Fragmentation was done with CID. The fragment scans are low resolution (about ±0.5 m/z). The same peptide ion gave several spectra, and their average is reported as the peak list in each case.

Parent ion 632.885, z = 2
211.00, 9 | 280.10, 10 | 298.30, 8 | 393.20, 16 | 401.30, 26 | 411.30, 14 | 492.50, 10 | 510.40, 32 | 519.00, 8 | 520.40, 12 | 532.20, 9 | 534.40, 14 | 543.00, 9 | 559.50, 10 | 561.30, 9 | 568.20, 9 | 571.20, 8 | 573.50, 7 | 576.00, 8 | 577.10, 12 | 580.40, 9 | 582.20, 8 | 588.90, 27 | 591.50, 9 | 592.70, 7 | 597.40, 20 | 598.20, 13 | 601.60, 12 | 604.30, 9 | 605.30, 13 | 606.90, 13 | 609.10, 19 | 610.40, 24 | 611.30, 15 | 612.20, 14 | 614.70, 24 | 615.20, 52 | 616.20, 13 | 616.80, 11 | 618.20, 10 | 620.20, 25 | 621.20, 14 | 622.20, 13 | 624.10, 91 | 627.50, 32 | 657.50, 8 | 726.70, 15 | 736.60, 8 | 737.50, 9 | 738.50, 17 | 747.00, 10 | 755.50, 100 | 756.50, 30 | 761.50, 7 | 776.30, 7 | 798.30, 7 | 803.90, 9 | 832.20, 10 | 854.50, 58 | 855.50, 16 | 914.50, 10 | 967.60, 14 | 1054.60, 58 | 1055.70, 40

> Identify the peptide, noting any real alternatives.
#1 PLSLVQPEILR	secure, 99%

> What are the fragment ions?
755.50 = y6, 624.10 = precursor-H2O++, 1054.60 = y9, 854.50 = y7, 1055.70 = y9 M+1, 510.40 = b5, 627.50 = y5, 756.50 = y6 M+1, 401.30 = y3, 610.40 = y5-NH3 or a6, 393.20 = b4-H2O, 855.50 = y7 M+1, 411.30 = b4, 967.60 = y8, 280.10 = b3-H2O, 737.50 = y6-H2O, 298.30 = b3, 519.00 = y9-H2O++